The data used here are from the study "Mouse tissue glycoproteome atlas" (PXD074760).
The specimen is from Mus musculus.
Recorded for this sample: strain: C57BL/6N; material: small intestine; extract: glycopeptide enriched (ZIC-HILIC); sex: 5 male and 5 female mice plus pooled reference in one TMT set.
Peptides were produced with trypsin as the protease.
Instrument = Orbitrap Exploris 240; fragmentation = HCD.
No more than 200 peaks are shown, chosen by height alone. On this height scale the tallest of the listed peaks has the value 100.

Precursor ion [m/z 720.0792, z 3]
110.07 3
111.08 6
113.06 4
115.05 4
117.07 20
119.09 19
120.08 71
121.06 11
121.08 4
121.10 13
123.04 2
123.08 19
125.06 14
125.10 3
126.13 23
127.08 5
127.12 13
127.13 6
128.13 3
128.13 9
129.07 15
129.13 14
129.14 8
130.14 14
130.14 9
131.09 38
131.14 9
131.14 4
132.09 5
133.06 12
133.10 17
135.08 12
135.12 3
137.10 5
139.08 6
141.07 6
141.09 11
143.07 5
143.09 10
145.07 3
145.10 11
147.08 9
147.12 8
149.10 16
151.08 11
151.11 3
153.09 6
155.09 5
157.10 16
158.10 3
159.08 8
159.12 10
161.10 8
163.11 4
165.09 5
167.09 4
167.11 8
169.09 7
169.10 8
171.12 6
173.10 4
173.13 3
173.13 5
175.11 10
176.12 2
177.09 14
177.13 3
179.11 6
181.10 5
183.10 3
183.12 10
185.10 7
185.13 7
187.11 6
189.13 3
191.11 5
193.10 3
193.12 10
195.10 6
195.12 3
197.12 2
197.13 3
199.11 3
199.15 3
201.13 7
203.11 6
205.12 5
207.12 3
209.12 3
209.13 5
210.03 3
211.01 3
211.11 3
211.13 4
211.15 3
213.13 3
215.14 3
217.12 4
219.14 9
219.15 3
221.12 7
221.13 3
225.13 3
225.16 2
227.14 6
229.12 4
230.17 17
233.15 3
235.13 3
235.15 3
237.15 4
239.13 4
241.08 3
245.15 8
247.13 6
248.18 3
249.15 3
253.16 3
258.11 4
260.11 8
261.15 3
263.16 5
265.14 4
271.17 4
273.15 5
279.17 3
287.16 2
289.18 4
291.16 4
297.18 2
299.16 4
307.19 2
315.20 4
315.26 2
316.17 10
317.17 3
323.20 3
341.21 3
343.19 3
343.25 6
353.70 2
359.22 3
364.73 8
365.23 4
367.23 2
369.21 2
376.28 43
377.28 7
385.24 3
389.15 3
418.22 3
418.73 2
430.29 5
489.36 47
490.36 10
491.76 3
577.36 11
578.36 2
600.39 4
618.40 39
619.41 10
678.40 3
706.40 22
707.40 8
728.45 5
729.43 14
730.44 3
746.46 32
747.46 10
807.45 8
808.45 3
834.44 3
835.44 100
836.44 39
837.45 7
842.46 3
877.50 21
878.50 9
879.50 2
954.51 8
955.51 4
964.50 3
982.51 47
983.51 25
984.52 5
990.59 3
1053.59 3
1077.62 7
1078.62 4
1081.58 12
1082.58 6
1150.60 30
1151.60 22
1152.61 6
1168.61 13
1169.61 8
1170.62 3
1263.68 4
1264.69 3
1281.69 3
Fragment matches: 376.28 y1 +K[+229.1629], 489.36 y2 +L, 618.40 y3 +E, 746.46 y4 +Q, 877.50 y5 +M, 990.59 y6 +L, 1077.62 y7 +S, 343.25 b1 +[+229.1629]-I, 430.29 b2 +S, 577.36 b3 +F, 706.40 b4 +E, 835.44 b5 +E, 982.51 b6 +F, 1081.58 b7 +V, 1168.61 b8 +S, 1281.69 b9 +L, 600.39 y3-H2O, 728.45 y4-H2O, 729.43 y4-NH3, 364.73 y4-H2O^2+, 964.50 b6-H2O, 1150.60 b8-H2O, 1263.68 b9-H2O, 315.26 a1, 678.40 a4, 807.45 a5, 954.51 a6, 1053.59 a7, 258.11 internal-QE, 260.11 internal-MQ, 389.15 internal-MQE, 120.08 Imm-F, 230.17 cleaved tag, 126.13 reporter ion, 127.12 reporter ion, 127.13 reporter ion, 128.13 reporter ion, 128.13 reporter ion, 129.13 reporter ion, 129.14 reporter ion, 130.14 reporter ion, 130.14 reporter ion, 131.14 reporter ion, 131.14 reporter ion, 121.08 Imm-F 13C, 365.23 y4-H2O^2+ 13C, 377.28 y1 13C, 490.36 y2 13C, 578.36 b3 13C, 619.41 y3 13C, 707.40 b4 13C, 730.44 y4-NH3 13C, 747.46 y4 13C, 808.45 a5 13C, 836.44 b5 13C, 837.45 b5 13C2, 878.50 y5 13C, 879.50 y5 13C2, 955.51 a6 13C, 983.51 b6 13C, 984.52 b6 13C2, 1078.62 y7 13C, 1082.58 b7 13C, 1151.60 b8-H2O 13C, 1152.61 b8-H2O 13C2, 1169.61 b8 13C, 1170.62 b8 13C2, 1264.69 b9-H2O 13C
Best hit: [+229.1629]-ISFEEFVSLMQELK[+229.1629]
Confidence in the match: 90%
Mods: a TMT 6/10/11-plex tag on the N-terminus and a TMT 6/10/11-plex tag on K14
Elemental formula: C94[13C]8H162N18[15N]2O28S
Calculated monoisotopic mass: 2157.1797 Da
Cleavages seen: 13 of 13
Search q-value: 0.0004
Protein match: Plastin-1 (Pls1, Q3V0K9)
Order not fixed by the main ion series: none